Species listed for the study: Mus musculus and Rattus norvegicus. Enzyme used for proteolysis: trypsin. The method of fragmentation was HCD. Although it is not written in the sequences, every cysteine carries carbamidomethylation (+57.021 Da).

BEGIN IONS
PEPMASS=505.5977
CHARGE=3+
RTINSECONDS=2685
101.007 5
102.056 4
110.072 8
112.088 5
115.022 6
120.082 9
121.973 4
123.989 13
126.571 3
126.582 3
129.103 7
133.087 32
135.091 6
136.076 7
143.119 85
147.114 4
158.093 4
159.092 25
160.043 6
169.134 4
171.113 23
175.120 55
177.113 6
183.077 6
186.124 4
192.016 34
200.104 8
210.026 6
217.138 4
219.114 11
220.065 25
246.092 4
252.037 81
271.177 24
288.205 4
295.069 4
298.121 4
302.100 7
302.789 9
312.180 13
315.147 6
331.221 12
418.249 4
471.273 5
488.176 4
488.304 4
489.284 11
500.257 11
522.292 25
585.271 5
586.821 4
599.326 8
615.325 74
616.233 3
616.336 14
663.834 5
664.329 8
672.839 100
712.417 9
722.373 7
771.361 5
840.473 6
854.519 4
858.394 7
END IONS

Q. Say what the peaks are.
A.
ion	m/z
y1	175.120
y2	331.221
y8^2	522.292
y10^2	615.325
y11^2	672.839
y12^2	722.373
b2	171.113
y1-NH3	158.093
y4-NH3	500.257
y5-NH3	599.326
y6-NH3	712.417
y7-NH3	840.473
y11-H2O^2	663.834
y11-NH3^2	664.329
a2	143.119
int. DGE	302.100
int. WQ	315.147
int. DGEW	488.176
E immonium	102.056
R-NH3 immonium	112.088
W immonium	159.092

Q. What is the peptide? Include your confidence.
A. AVDGEWQIVGERR 99%

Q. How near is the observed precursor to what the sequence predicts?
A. We calculate m/z 505.5952, so the error is +5.0 ppm.

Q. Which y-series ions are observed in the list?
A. y1, y2, y8, y10, y11 and y12.

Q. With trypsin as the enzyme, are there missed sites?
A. Total missed: 1 (after R12).